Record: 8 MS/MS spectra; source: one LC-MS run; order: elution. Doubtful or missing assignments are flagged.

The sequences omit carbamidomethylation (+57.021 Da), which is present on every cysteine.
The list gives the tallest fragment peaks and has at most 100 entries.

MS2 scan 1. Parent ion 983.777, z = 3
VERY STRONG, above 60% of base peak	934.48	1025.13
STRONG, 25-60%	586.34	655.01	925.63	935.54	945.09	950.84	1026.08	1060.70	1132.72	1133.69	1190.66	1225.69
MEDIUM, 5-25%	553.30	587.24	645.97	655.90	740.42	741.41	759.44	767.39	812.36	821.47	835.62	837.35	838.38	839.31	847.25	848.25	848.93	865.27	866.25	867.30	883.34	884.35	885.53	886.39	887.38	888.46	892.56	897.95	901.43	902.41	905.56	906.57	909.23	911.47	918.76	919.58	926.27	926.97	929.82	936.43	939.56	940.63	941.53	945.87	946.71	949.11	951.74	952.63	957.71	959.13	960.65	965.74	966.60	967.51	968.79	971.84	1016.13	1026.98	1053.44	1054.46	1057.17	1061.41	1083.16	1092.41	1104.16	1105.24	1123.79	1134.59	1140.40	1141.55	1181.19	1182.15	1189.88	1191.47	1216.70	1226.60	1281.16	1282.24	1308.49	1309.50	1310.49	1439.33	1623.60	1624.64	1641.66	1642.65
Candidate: EELQAN[+0.9840]GSAPAADKEEPASGS[+79.9663]AATPAAAEK (0.85)
Monoisotopic mass: 2948.2924 Da | Taxon: Mus musculus | Precursor neutral mass: 2948.309 Da | Order not fixed by the main ion series: L3-Q4, P10-D13, K14-E16, P17-S19, G20-S21, A22-T24, P25-K30
Peak identities: y6+ (586.34), y11+ (1053.44), y14+ (1308.49), y14++ (655.01), y17++ (848.25), y21++ (1025.13), y22++ (1060.70), y23++ (1104.16), y24++ (1132.72), y25++ (1189.88), y26++ (1225.69), y28+++ (897.95), b9+ (901.43), b16+ (1641.66), b16++ (821.47), b19++ (949.11), b21++ (1061.41), y8-H2O+ (740.42), y21-H2O++ (1016.13), b5-H2O+ (553.30), b9-H2O+ (883.34), b9-NH3+ (884.35), b23-H3PO4++ (1083.16), b25-H3PO4++ (1182.15), y18++ or b18++ (905.56), y12+ or b12+ (1140.40), y6+ isotope (587.24), b9+ isotope (902.41), y11+ isotope (1054.46), y14+ isotope (1309.50), b16+ isotope (1642.65)

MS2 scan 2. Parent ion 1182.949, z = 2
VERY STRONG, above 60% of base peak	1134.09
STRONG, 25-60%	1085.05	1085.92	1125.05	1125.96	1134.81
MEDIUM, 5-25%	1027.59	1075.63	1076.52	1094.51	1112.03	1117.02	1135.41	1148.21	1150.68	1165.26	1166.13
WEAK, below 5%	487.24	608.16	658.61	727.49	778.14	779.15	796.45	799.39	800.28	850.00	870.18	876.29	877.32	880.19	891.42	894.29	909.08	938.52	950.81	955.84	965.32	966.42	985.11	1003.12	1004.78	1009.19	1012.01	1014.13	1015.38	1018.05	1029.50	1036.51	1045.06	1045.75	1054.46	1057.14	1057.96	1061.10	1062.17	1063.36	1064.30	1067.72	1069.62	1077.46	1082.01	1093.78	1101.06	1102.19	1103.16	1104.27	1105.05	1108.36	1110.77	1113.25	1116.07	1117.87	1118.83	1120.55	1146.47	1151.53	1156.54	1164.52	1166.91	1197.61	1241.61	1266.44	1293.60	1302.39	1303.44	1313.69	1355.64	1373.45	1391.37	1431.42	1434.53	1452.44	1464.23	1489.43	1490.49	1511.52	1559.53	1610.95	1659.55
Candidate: NHPGSDTS[+79.9663]PEAEAS[+79.9663]S[+79.9663]GGGGVALK (0.75); or NHPGSDT[+79.9663]SPEAEAS[+79.9663]S[+79.9663]GGGGVALK (0.15); or NHPGS[+79.9663]DTSPEAEAS[+79.9663]S[+79.9663]GGGGVALK (0.05)
Taxon: Mus musculus | Precursor neutral mass: 2363.883 Da
Peak identities (top candidate): y11+ (1063.36), b6+ (608.16), b10+ (1102.19), b12+ (1302.39), y10-H3PO4+ (894.29), y11-H3PO4+ (965.32), y12-H3PO4+ (1094.51), y13-H3PO4+ (1165.26), b8-H3PO4+ (778.14), b11-H3PO4+ (1075.63), b13-H2O+ (1355.64), precursor-H3PO4++ (1134.09), b8-H3PO4+ isotope (779.15), y11-H3PO4+ isotope (966.42), y11+ isotope (1064.30), y13-H3PO4+ isotope (1166.13), b12+ isotope (1303.44)

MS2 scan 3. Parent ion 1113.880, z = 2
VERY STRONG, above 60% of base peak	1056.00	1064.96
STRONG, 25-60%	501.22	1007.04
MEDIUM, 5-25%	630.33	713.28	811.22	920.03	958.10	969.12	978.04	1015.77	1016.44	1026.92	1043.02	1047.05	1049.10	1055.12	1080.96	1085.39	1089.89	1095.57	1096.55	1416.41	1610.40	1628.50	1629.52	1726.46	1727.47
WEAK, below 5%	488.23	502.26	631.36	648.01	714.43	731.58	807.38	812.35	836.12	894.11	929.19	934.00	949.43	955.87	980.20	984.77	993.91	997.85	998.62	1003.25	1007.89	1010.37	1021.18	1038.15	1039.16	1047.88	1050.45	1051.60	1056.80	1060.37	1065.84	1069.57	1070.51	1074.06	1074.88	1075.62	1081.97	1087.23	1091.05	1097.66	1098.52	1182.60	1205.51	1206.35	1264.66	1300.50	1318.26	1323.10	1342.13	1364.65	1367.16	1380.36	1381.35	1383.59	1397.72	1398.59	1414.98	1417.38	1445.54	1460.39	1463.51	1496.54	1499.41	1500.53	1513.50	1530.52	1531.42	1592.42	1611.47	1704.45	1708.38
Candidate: SSPAYCTS[+79.9663]SS[+79.9663]DIT[+79.9663]EPEQK (0.25); or SSPAYCT[+79.9663]SSS[+79.9663]DIT[+79.9663]EPEQK (0.15); or SSPAYCTS[+79.9663]S[+79.9663]S[+79.9663]DITEPEQK (0.15); or SSPAYCT[+79.9663]SS[+79.9663]S[+79.9663]DITEPEQK (0.10)
Precursor neutral mass: 2225.745 Da
Peak identities (top candidate): y4+ (501.22), y5+ (630.33), y6+ (811.22), y9+ (1206.35), y11+ (1460.39), y16++ (1026.92), b12+ (1416.41), b14+ (1726.46), y6-H3PO4+ (713.28), y12-H3PO4+ (1463.51), y13-NH3+ (1704.45), y16-H3PO4++ (978.04), b5-H2O+ (488.23), b9-H2O+ (1003.25), b11-H3PO4+ (1205.51), b13-H3PO4+ (1499.41), b14-H3PO4+ (1628.50), b14-H2O+ (1708.38), precursor-H3PO4++ (1064.96), y4+ isotope (502.26), y5+ isotope (631.36), y6-H3PO4+ isotope (714.43), b12+ isotope (1417.38), b13-H3PO4+ isotope (1500.53), b14-H3PO4+ isotope (1629.52), b14+ isotope (1727.47)

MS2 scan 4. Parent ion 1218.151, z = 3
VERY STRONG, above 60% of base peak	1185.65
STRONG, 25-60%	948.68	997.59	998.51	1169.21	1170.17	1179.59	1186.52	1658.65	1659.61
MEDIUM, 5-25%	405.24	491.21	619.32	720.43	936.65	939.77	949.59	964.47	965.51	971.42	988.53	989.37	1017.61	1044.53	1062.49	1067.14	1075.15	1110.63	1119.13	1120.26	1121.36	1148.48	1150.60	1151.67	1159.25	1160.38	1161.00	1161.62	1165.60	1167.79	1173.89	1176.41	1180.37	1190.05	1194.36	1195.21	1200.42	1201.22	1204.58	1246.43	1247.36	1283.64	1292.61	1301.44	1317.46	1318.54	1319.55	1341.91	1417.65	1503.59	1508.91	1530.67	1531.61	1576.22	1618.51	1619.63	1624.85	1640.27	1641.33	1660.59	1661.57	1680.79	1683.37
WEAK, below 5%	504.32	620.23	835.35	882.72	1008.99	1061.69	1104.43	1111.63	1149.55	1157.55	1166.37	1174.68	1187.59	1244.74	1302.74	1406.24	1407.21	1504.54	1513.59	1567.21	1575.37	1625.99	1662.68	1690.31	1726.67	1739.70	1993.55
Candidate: TVSTQHSTESQDNDQPDYDSVAS[+79.9663]DEDTDVETR selected as M+1 (0.70); or TVSTQHSTESQDNDQPDYDS[+79.9663]VASDEDTDVETR selected as M+1 (0.20)
Taxon: Mus musculus | Precursor neutral mass: 3651.431 Da (M+1 peak)
Peak identities (top candidate): y3+ (405.24), y4+ (504.32), y5+ (619.32), y6+ (720.43), y7+ (835.35), y8+ (964.47), y10+ (1246.43), y11+ (1317.46), y13+ (1503.59), y14+ (1618.51), y17++ (997.59), b9+ (971.42), b12+ (1301.44), b14+ (1530.67), b15+ (1658.65), b18++ (1017.61), b19++ (1075.15), y9-NH3+ (1062.49), y10-H3PO4+ (1148.48), y17-H2O++ (988.53), b14-NH3+ (1513.59), b21-H2O++ (1159.25), b26-H3PO4++ (1417.65), b29-H3PO4++ (1575.37), b31-H3PO4++ (1690.31), y16++ or y17-H3PO4++ (948.68), b21++ or y20-NH3++ (1167.79), precursor-H3PO4+++ (1185.65), y5+ isotope (620.23), y8+ isotope (965.51), y10-H3PO4+ isotope (1149.55), y13+ isotope (1504.54), b14+ isotope (1531.61), y14+ isotope (1619.63), b15+ isotope (1659.61)

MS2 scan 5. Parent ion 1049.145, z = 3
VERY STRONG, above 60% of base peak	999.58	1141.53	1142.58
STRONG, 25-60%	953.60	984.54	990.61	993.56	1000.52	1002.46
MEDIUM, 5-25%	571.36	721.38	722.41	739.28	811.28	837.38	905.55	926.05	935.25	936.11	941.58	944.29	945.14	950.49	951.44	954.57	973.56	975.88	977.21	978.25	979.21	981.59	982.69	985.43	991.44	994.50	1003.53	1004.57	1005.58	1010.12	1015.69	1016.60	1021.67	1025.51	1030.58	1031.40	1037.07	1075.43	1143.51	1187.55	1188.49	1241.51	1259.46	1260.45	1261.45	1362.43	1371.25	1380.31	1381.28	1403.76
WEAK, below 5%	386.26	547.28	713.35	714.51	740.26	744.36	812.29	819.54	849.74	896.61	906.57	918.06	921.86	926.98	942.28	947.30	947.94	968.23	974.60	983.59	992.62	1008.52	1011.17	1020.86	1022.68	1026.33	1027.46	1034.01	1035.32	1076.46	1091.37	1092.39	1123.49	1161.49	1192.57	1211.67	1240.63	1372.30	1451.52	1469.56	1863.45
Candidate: S[+79.9663]ATPATDGRAT[+79.9663]PATEESTVPATQSSALPAAK selected as M+1 (0.20); or SAT[+79.9663]PATDGRAT[+79.9663]PATEESTVPATQSSALPAAK selected as M+1 (0.15); or S[+79.9663]ATPATDGRATPATEES[+79.9663]TVPATQSSALPAAK selected as M+1 (0.10); or SAT[+79.9663]PATDGRATPATEES[+79.9663]TVPATQSSALPAAK selected as M+1 (0.10)
Precursor neutral mass: 3144.413 Da (M+1 peak)
Peak identities (top candidate): y4+ (386.26), y8+ (744.36), y10+ (973.56), y12+ (1141.53), y12++ (571.36), y13+ (1240.63), y20++ (978.25), y28+++ (936.11), b10+ (1008.52), b27++ (1380.31), b11-H3PO4+ (1091.37), b13-H3PO4+ (1259.46), b27-H2O++ (1371.25), b18-H2O++ or b18-NH3++ (944.29), b19-H2O++ or y30+++ (993.56), y10+ isotope (974.60), y12+ isotope (1142.58), b13-H3PO4+ isotope (1260.45)

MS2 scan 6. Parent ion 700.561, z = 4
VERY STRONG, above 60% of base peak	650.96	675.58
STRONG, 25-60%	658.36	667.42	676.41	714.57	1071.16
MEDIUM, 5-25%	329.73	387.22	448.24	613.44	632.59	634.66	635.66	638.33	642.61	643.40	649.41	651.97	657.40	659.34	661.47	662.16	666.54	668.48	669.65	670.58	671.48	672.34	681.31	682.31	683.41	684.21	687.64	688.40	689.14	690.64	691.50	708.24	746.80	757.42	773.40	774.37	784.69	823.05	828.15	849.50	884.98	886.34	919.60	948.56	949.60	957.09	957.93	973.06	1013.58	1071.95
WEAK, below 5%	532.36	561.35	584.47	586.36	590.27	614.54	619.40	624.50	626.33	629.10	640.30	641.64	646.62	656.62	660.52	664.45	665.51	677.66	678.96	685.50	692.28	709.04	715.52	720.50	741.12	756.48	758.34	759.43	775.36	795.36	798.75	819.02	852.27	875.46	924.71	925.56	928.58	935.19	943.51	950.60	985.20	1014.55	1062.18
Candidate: TAAPS[+79.9663]PDRRDSAS[+79.9663]PGAASGLDPLDSAR selected as M+1 (0.40); or T[+79.9663]AAPS[+79.9663]PDRRDSASPGAASGLDPLDSAR selected as M+1 (0.20); or T[+79.9663]AAPSPDRRDSAS[+79.9663]PGAASGLDPLDSAR selected as M+1 (0.15); or TAAPS[+79.9663]PDRRDS[+79.9663]ASPGAASGLDPLDSAR selected as M+1 (0.15)
Taxon: Mus musculus | Precursor neutral mass: 2798.215 Da (M+1 peak)
Peak identities (top candidate): y4+ (448.24), y5+ (561.35), y6+ (658.36), y6++ (329.73), y7+ (773.40), y9+ (943.51), b17++ (884.98), b19++ (957.09), b21++ (1071.16), b21+++ (714.57), b20++ or y10-NH3+ (1013.58), precursor-H3PO4++++ (675.58), y6+ isotope (659.34), y7+ isotope (774.37)

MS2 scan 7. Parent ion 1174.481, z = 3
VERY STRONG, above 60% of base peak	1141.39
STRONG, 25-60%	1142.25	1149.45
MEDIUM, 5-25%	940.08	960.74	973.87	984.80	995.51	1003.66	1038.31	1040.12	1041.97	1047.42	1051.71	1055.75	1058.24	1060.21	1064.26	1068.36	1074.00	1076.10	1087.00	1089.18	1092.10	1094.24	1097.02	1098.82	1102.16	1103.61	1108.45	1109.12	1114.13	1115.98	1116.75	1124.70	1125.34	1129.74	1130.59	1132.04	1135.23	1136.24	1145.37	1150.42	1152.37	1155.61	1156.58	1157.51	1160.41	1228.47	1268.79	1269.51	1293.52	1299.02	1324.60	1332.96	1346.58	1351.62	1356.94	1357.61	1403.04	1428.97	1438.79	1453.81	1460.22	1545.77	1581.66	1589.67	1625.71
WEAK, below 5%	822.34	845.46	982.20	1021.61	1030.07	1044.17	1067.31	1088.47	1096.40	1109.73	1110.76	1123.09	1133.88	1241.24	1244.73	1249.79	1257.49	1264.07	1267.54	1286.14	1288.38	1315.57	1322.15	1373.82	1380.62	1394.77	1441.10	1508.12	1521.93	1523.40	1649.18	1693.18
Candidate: SFEDSGGGYTPDCSSNENLTSSEEDFSSGQSSR selected as M+1 (0.30); or LRGAYGGNDVDFQDASDDGSGSGSGGVCPDDTCGR (0.20); or SFEDSGGGYTPDCSSNEN[+0.9840]LTSSEEDFSSGQSSR (0.05)
Precursor neutral mass: 3520.421 Da (M+1 peak)
Peak identities (top candidate): y11+ (1228.47), y12+ (1315.57), b21++ (1103.61)

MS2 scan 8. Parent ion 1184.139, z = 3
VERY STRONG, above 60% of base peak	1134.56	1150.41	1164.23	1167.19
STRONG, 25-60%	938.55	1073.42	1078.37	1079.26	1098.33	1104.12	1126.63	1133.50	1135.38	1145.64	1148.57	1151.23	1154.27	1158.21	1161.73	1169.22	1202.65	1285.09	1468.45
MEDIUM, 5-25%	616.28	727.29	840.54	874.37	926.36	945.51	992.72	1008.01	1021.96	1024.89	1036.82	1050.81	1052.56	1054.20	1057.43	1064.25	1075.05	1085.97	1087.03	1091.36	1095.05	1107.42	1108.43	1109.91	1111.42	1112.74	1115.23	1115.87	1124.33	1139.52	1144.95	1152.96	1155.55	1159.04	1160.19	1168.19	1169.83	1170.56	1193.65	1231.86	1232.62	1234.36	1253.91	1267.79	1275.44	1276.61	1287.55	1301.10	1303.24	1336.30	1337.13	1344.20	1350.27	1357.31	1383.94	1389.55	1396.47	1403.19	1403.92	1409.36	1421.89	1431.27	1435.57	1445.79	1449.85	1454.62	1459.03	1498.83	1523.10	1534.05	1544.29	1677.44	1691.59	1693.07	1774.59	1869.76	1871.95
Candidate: DTVNNVDT[+79.9663]S[+79.9663]SSDFTMLQEMEEASLEPENEK selected as M+1 (0.10); or DTVNNVDT[+79.9663]SSS[+79.9663]DFTMLQEMEEASLEPENEK selected as M+1 (0.10); or DTVNNVDTS[+79.9663]S[+79.9663]SDFTMLQEMEEASLEPENEK selected as M+1 (0.10); or DTVNNVDT[+79.9663]SS[+79.9663]SDFTMLQEMEEASLEPENEK selected as M+1 (0.10)
Precursor neutral mass: 3549.395 Da (M+1 peak)
Peak identities (top candidate): y5+ (616.28), y8+ (945.51), y10+ (1145.64), y23++ (1396.47), b15+ (1774.59), b20++ (1202.65), b21++ (1267.79), b22++ (1303.24), b24++ (1403.19), y6-H2O+ (727.29), y19-H2O++ (1126.63), y18++ or a9+ (1078.37)

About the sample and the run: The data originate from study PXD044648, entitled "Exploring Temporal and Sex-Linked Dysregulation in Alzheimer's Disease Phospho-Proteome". The sample was prepared from Mus musculus. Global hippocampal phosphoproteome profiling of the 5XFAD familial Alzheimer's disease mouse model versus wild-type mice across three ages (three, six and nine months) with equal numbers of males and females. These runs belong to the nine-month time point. Sample conditions: material: hippocampus; time: 9 months of age; extract: TiO2-enriched phosphopeptides. The proteins were cleaved with trypsin. Acquisition: CID on LTQ Orbitrap Elite. The fragment scans are low resolution (about ±0.5 m/z).